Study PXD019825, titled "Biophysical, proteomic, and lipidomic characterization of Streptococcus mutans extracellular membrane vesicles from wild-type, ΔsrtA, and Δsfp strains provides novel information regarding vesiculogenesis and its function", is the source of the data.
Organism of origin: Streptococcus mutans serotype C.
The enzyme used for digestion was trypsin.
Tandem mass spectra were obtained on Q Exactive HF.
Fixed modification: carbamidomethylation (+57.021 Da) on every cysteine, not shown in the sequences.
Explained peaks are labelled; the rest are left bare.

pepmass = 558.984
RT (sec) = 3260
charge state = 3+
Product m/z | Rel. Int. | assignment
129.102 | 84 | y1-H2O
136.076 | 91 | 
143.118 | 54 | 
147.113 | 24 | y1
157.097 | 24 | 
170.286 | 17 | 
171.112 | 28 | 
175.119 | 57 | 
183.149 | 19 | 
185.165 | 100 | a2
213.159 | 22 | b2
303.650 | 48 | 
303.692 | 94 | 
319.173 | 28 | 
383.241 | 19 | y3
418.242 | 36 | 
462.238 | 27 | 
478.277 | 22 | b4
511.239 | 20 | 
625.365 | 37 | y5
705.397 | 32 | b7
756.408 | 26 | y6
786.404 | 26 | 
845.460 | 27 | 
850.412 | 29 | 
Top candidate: VLHQVAGLTMLEHVK
Probability correct: 0.99
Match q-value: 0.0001
Taxon: Streptococcus mutans